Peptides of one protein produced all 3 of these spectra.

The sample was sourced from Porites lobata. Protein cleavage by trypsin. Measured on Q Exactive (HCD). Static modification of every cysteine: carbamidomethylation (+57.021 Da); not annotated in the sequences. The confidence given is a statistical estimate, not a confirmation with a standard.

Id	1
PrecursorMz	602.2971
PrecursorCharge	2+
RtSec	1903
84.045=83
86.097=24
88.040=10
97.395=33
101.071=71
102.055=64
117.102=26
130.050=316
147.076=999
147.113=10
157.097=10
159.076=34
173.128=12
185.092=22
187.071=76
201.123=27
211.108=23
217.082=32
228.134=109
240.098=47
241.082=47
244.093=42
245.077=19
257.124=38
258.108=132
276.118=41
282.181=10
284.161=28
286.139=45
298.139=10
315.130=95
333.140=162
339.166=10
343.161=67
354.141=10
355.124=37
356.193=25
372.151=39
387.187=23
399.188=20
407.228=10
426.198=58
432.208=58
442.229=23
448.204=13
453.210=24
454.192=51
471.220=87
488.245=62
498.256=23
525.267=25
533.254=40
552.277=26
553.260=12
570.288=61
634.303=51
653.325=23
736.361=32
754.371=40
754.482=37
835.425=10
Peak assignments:
- y1 +Q, 147.08
- y2 +E, 276.12
- y3 +G, 333.14
- y4 +V, 432.21
- y5 +T, 533.25
- y6 +T, 634.30
- b2 +VQ, 228.13
- b3 +Q, 356.19
- b4 +D, 471.22
- b5 +V, 570.29
- y1-NH3, 130.05
- y2-H2O, 258.11
- y3-H2O, 315.13
- b2-NH3, 211.11
- b3-NH3, 339.17
- b4-H2O, 453.21
- b4-NH3, 454.19
- b5-H2O, 552.28
- b5-NH3, 553.26
- b6-H2O, 653.33
- b7-H2O, 754.37
- VG internal, 157.10
- GE-CO internal, 159.08
- VT-CO internal, 173.13
- GE internal, 187.07
- VT internal, 201.12
- QD internal, 244.09
- QQ internal, 257.12
- VGE internal, 286.14
- QDV internal, 343.16
- QQD internal, 372.15
- TVGE internal, 387.19
- immonium E-H2O, 84.05
- immonium D, 88.04
- immonium Q, 101.07
- immonium E, 102.06
Interpretation: VQQDVTTVGEQ [firm, 99%]

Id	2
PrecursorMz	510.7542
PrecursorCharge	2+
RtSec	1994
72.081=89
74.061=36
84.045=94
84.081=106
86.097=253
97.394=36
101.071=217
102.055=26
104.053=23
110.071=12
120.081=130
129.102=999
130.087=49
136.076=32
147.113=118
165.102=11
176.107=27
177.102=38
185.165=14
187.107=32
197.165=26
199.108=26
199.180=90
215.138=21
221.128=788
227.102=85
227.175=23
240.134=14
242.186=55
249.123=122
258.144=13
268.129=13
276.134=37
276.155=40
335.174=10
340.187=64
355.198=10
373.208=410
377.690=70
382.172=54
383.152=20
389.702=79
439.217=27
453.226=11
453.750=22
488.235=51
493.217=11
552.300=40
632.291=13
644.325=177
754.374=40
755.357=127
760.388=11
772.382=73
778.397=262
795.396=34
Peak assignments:
- y1 +K, 147.11
- y2 +E, 276.16
- y3 +P, 373.21
- y4 +D, 488.24
- y6 +GV, 644.33
- y7 +Q, 772.38
- b2 +TF, 249.12
- y1-H2O, 129.10
- y1-NH3, 130.09
- y2-H2O, 258.14
- y3-H2O, 355.20
- y7-H2O, 754.37
- y7-NH3, 755.36
- y7-H2O^2, 377.69
- a1, 74.06
- a2, 221.13
- PE-CO internal, 199.11
- PE internal, 227.10
- FQ internal, 276.13
- immonium V, 72.08
- immonium E-H2O, 84.05
- immonium K-NH3, 84.08
- immonium Q, 101.07
- immonium E, 102.06
- immonium F, 120.08
Interpretation: TFQGVDPEK [firm, 99%]

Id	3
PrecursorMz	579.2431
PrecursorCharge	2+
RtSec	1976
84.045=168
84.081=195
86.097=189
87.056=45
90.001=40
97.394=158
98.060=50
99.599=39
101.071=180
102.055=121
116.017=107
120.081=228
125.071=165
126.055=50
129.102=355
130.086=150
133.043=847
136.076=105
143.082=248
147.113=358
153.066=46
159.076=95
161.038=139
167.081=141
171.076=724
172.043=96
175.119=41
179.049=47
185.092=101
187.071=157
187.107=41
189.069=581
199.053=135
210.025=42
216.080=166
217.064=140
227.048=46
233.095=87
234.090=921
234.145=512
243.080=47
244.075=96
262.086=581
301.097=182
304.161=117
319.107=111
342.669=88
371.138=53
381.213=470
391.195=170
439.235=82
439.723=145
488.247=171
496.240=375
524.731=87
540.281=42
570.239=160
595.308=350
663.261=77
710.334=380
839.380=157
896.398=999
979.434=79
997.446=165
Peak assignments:
- y1 +K, 147.11
- y2 +S, 234.15
- y3 +F, 381.21
- y4 +D, 496.24
- y5 +V, 595.31
- y6 +D, 710.33
- y7 +E, 839.38
- y8 +G, 896.40
- y9 +T, 997.45
- b2 +CT, 262.09
- b3 +G, 319.11
- y1-H2O, 129.10
- y1-NH3, 130.09
- y9-H2O, 979.43
- b2-H2O, 244.08
- b3-H2O, 301.10
- a1, 133.04
- a2, 234.09
- prec-H2O^2, 570.24
- TG internal, 159.08
- GE internal, 187.07
- immonium E-H2O, 84.05
- immonium K-NH3, 84.08
- immonium E, 102.06
- immonium F, 120.08
Interpretation: CTGEDVDFSK [firm, 99%]

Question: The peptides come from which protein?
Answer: Rab GDP dissociation inhibitor (PLOB_00019207, A0ABN8RGQ6).

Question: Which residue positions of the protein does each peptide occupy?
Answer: TFQGVDPEK (158-166), CTGEDVDFSK (428-437), VQQDVTTVGEQ (438-448).

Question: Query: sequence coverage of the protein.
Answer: 7%, that is 30 of 448 residues.